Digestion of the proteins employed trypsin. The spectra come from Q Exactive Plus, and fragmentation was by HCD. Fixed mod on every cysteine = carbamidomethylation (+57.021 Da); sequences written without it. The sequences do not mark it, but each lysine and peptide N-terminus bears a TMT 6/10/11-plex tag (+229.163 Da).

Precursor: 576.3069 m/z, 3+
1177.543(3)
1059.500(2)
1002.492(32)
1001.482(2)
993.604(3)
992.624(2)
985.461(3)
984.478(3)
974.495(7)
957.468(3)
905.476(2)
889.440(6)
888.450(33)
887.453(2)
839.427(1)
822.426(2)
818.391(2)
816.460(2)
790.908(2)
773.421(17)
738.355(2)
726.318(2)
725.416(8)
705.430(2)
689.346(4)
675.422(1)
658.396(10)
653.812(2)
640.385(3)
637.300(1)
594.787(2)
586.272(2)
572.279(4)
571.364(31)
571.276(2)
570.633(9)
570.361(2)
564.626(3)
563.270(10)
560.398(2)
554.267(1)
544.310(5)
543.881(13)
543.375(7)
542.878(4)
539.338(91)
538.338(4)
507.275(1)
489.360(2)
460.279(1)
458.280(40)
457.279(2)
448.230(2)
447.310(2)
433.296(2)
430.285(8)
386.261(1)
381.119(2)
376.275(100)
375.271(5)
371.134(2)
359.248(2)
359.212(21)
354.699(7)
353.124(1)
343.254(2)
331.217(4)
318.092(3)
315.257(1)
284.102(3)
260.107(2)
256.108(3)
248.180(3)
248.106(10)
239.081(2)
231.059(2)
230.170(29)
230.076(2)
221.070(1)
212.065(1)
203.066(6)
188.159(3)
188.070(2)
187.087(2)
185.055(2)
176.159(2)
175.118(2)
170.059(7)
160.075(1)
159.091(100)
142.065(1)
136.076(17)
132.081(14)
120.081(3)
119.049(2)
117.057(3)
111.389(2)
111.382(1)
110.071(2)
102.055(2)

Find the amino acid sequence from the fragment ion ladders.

The precursor is at m/z 576.3069, its charge is 3+, and its neutral mass is 1725.899 Da.

For the y series, read from the C-terminus and start from water plus a proton (19.018):
y1 376.275: +357.257 = K(+229.16)
y2 539.338: +163.063 = Y
y3 725.416: +186.078 = W
Step from the last y ion to MH+: 1001.49 = a gap that this step does not resolve

b ions: N-terminus first, starting mass one proton (1.007):
b1 359.212: +358.205 = E with the terminal +229.16
b2 458.280: +99.068 = V
b3 571.364: +113.084 = L/I
b4 658.396: +87.032 = S
b5 773.421: +115.025 = D
b6 888.450: +115.029 = D
b7 1002.492: +114.042 = N
(MH+ - H2O) less the final b ion: 706.40 = a gap that this step does not resolve

The match is the peptide EVISDDNWYK. Its calculated mass is 1725.898 Da. Note that the steps do not separate L from I.

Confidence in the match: confident
Fragment annotation: 376.275 y1+ | 159.091 imm. W | 539.338 y2+ | 458.280 b2+ | 888.450 b6+ | 1002.492 b7+ | 571.364 b3+ | 230.170 cleaved tag | 359.212 b1+ | 773.421 b5+ | 136.076 imm. Y | 658.396 b4+ | 570.633 precursor-NH3+++ | 430.285 a2+ | 725.416 y3+ | 974.495 a7+ | 543.375 a3+ | 354.699 y3-NH3++ | 203.066 int(SD) | 331.217 a1+ | 318.092 int(SDD) | 984.478 b7-H2O+ | 985.461 b7-NH3+ | 640.385 b4-H2O+ | 102.055 imm. E | 185.055 int(SD-H2O) | 230.076 int(DN) | 359.248 y1-NH3+ | 231.059 int(DD) | 822.426 y4-NH3+